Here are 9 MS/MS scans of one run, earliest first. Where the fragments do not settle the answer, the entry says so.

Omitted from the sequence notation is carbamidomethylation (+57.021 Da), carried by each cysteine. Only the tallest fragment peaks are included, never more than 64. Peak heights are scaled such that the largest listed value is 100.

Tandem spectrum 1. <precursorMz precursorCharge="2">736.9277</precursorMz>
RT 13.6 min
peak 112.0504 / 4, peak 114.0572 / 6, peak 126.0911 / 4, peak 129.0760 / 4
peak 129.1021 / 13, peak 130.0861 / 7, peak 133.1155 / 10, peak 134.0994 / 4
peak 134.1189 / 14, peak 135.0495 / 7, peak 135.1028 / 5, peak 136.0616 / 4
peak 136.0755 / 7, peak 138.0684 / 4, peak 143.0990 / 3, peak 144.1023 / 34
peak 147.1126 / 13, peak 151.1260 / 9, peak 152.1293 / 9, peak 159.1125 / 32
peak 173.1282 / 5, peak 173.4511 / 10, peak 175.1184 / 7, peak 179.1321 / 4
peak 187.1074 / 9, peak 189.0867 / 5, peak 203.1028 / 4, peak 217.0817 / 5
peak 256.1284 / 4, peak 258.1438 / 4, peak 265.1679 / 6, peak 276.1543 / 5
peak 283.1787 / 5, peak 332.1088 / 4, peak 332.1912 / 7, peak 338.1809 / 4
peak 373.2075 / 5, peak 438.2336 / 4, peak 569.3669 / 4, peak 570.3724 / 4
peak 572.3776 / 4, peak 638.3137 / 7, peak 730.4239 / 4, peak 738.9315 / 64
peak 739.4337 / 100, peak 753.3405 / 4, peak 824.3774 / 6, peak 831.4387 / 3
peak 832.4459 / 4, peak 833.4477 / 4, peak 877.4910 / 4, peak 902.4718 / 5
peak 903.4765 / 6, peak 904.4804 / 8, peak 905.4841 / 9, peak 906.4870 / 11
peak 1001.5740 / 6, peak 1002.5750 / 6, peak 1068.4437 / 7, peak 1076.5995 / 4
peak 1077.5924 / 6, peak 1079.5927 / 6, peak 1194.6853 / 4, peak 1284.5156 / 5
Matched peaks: none
Match: no confident match

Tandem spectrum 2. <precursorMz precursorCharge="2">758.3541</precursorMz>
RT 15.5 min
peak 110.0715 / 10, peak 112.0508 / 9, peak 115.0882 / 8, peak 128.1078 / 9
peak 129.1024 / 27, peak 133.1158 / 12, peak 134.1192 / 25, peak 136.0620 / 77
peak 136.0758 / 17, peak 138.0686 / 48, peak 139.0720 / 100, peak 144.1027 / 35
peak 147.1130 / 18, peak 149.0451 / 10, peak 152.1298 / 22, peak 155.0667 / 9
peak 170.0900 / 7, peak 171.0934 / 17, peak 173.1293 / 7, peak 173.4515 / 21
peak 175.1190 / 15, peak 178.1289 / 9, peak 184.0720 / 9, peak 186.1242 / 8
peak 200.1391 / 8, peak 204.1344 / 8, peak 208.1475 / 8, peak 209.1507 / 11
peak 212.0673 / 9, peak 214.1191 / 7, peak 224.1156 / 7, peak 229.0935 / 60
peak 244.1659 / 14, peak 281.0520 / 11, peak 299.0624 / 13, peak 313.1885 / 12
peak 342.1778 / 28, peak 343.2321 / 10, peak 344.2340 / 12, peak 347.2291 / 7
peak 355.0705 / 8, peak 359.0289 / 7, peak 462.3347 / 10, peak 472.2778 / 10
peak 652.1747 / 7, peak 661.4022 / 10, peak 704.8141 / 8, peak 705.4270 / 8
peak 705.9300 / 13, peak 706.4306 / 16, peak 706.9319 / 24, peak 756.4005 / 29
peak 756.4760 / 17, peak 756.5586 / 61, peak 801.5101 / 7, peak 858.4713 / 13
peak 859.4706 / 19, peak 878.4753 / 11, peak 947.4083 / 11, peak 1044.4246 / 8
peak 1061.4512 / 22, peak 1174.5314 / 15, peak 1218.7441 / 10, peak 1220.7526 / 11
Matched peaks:
129.1024 → y1-18
147.1130 → y1
212.0673 → b2-17
229.0935 → b2
244.1659 → y2
342.1778 → b3
947.4083 → y9
1044.4246 → y10-17
1061.4512 → y10
1174.5314 → y11
Match: NNILNSDDSNNAPK, 90%
Molecular formula: C60H98N20O26
Monoisotopic mass: 1514.6961 Da
Bonds covered: 6 of 13

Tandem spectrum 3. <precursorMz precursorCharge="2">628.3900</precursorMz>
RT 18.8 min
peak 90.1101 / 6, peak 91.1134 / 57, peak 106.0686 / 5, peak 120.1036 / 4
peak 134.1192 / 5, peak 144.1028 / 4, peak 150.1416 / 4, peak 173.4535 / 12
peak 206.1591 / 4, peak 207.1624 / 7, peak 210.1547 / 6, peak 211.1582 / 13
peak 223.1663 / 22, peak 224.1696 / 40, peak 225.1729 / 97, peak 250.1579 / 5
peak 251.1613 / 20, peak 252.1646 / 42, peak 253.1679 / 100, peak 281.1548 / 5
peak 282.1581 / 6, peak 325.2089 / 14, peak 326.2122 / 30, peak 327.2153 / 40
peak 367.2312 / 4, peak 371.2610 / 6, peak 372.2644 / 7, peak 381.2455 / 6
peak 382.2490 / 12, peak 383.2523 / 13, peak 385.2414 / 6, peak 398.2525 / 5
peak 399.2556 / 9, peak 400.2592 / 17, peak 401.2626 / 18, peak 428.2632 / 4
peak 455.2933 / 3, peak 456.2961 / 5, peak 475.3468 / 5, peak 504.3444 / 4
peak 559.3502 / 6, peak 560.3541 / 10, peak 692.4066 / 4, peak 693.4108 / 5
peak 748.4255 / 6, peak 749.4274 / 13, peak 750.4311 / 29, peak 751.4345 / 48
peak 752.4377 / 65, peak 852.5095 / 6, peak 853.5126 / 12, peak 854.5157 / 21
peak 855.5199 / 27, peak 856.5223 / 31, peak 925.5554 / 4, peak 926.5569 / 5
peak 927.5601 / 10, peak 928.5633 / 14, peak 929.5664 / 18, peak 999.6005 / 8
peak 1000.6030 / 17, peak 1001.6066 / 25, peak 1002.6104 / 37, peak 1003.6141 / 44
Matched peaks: none
Match: no confident match

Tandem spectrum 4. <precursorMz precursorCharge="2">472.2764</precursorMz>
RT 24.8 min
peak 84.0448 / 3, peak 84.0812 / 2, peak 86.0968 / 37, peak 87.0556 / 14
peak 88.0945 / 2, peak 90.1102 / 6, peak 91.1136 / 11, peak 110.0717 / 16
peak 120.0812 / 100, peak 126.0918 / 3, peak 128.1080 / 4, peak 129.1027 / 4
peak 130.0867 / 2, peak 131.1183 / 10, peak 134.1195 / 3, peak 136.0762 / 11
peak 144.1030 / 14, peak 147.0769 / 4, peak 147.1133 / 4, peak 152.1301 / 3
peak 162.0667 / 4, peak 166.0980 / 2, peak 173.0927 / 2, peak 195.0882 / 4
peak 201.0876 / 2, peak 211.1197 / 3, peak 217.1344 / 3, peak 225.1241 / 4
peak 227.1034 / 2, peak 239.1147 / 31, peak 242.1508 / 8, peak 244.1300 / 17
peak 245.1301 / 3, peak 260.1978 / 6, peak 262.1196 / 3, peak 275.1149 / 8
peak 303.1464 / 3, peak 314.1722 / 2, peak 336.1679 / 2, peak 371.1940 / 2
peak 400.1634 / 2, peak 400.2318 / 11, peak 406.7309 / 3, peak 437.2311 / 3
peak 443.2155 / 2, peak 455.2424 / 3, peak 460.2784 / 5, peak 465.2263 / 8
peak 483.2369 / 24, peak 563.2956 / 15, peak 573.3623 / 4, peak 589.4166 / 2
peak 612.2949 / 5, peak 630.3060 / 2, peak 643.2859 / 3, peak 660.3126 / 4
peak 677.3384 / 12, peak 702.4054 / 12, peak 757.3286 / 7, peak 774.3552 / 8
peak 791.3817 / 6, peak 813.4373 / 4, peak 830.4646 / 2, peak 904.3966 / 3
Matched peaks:
84.0448 → imm E-18
84.0812 → imm K-17
86.0968 → imm L/I
129.1027 → y1-18
130.0867 → y1-17
147.1133 → y1
225.1241 → b2-17
242.1508 → b2
260.1978 → y2
371.1940 → b3
406.7309 → y7-18^2
460.2784 → y4
573.3623 → y5
702.4054 → y6
813.4373 → y7-17
830.4646 → y7
Match: LQEIAELK, 95%
Molecular formula: C42H74N10O14
Monoisotopic mass: 942.5386 Da
Bonds covered: 6 of 7

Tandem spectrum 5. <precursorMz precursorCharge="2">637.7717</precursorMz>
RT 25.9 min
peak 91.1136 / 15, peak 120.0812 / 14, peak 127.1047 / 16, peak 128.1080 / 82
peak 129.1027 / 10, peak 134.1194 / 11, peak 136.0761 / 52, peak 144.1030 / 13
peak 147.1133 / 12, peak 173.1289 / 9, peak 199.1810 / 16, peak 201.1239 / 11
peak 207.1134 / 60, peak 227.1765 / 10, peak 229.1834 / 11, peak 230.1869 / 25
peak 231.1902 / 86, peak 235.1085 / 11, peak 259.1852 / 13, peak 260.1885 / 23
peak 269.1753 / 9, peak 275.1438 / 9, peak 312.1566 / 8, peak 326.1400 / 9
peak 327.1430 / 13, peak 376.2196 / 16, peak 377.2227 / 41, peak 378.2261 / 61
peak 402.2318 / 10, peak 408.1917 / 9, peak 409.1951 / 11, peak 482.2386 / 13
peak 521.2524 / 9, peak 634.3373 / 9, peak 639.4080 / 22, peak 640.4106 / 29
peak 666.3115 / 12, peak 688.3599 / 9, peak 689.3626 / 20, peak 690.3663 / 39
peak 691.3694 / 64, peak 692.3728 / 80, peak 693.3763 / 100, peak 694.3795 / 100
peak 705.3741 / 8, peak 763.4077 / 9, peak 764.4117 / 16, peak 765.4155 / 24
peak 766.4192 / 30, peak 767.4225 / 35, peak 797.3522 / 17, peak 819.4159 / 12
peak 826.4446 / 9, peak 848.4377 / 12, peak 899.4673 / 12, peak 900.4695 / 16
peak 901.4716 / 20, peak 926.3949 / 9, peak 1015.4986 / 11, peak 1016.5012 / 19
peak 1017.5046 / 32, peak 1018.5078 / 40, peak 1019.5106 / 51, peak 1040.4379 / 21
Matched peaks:
120.0812 → imm F
129.1027 → y1-18
136.0761 → imm Y
147.1133 → y1
207.1134 → a2
235.1085 → b2
666.3115 → y5
797.3522 → y6
926.3949 → y7
1040.4379 → y8
Match: AYNEMNEFEK, 85%
Molecular formula: C55H79N13O20S
Monoisotopic mass: 1273.5285 Da
Bonds covered: 5 of 9

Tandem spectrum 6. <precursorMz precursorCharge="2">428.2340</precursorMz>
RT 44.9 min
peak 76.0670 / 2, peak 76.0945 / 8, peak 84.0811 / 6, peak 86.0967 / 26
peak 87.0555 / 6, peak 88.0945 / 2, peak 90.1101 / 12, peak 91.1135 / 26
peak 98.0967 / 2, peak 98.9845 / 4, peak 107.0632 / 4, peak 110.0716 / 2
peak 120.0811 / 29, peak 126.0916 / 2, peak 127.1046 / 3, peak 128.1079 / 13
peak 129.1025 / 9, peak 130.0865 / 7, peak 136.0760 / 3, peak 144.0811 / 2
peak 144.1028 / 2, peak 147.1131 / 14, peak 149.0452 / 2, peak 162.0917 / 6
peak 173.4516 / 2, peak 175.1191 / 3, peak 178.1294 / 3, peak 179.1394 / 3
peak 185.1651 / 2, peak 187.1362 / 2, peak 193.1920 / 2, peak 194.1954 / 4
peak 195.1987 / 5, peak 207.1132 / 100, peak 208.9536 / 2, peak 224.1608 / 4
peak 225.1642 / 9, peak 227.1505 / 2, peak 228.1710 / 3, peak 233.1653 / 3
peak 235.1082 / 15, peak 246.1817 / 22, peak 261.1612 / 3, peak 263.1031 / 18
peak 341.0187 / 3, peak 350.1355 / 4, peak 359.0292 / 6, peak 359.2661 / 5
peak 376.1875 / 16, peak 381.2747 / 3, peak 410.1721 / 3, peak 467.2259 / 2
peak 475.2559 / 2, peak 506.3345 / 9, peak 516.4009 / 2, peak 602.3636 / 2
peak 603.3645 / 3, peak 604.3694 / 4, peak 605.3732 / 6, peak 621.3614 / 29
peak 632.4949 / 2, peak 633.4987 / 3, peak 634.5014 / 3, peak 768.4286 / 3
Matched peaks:
84.0811 → imm K-17
86.0967 → imm L/I
120.0811 → imm F
129.1025 → y1-18
130.0865 → y1-17
147.1131 → y1
207.1132 → a2
228.1710 → y2-18
233.1653 → int(FI-28)
235.1082 → b2
246.1817 → y2
261.1612 → int(FI)
263.1031 → int(FD)
350.1355 → b3
359.2661 → y3
376.1875 → int(DFI)
410.1721 → int(FDF)
475.2559 → int(DFIV)
506.3345 → y4
621.3614 → y5
768.4286 → y6
Match: SFDFIVK, 90%
Molecular formula: C42H62N8O11
Monoisotopic mass: 854.4538 Da
Bonds covered: 6 of 6

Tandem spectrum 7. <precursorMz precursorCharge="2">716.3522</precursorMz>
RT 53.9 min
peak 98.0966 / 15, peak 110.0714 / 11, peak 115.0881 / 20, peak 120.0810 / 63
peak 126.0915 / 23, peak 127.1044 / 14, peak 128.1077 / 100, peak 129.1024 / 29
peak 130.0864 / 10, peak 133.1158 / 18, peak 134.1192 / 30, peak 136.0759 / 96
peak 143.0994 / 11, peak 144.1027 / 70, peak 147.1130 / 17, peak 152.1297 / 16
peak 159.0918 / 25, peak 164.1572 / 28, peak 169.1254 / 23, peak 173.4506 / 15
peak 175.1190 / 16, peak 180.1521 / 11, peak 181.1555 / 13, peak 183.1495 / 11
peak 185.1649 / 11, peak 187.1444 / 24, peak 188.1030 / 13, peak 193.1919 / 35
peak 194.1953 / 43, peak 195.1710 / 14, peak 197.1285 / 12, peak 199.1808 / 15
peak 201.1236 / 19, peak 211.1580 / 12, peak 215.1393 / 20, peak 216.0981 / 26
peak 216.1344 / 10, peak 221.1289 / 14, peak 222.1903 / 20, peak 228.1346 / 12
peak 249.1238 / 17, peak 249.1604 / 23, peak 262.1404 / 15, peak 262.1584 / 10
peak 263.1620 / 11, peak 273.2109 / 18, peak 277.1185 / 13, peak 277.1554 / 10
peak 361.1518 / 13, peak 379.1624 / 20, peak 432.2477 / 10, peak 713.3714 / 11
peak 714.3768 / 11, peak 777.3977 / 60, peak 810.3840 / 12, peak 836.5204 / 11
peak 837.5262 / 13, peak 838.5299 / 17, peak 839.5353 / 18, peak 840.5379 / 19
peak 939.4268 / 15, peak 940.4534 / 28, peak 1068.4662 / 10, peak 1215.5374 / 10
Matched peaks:
120.0810 → imm F
129.1024 → y1-18
130.0864 → y1-17
136.0759 → imm Y
147.1130 → y1
188.1030 → a2
216.0981 → b2
361.1518 → b3-18
379.1624 → b3
777.3977 → y7
940.4534 → y8
Match: NTYIYPPAFSMK, 75%

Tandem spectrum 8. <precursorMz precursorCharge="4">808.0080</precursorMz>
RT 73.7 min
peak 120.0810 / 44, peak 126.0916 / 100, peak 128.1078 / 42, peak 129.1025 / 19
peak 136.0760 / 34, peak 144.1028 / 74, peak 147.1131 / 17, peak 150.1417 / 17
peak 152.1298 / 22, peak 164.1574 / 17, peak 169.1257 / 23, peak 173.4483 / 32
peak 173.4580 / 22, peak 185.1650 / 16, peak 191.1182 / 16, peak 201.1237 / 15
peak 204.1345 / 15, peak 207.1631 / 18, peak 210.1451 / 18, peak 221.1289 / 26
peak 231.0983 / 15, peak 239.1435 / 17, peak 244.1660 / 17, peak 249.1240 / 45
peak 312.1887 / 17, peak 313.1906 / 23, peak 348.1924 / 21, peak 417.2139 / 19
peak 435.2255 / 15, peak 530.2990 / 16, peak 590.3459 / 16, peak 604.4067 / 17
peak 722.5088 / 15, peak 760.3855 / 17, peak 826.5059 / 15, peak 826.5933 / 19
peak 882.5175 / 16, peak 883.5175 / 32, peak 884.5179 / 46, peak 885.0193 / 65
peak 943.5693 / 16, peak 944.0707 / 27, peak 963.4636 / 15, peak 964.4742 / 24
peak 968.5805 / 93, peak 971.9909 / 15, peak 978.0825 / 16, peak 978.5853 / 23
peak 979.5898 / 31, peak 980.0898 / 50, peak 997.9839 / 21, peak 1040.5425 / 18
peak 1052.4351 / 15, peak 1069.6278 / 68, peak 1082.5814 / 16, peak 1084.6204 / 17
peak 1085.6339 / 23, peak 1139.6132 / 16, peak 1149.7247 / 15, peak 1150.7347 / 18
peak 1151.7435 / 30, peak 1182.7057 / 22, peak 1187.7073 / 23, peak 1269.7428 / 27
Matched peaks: none
Match: unassigned

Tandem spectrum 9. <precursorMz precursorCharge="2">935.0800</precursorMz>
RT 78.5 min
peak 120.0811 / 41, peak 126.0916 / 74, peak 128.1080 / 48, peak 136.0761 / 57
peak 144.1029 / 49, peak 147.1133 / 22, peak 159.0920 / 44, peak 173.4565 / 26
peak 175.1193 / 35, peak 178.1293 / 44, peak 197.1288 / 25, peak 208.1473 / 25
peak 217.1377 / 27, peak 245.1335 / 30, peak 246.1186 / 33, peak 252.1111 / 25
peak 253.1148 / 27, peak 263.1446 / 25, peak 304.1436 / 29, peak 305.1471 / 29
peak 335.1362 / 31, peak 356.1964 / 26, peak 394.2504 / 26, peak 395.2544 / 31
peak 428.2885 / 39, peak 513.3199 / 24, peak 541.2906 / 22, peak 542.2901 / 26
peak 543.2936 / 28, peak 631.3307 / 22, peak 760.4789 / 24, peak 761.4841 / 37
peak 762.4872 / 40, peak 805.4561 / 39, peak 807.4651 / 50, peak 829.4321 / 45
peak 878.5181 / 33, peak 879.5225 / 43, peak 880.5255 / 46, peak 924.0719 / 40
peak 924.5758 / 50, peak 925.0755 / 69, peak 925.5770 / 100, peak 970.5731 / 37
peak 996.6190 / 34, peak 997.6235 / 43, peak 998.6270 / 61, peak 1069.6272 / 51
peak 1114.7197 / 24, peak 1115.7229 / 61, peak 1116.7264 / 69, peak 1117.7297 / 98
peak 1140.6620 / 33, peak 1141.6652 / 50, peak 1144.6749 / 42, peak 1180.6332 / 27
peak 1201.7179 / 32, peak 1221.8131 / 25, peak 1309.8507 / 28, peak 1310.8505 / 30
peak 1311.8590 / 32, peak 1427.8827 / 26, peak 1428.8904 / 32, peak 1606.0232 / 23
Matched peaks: none
Match: not identified

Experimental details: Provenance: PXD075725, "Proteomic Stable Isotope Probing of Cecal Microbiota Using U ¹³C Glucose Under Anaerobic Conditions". Conditions of this sample: organism: mouse cecal microbiota; treatment: 100% U-13C glucose labelling; medium: deoxygenated M9 medium with 0.3 g/L sodium thioglycolate; setting: anaerobic incubation. Protein digestion was performed with trypsin. Data were collected with HCD fragmentation on Orbitrap Fusion Lumos.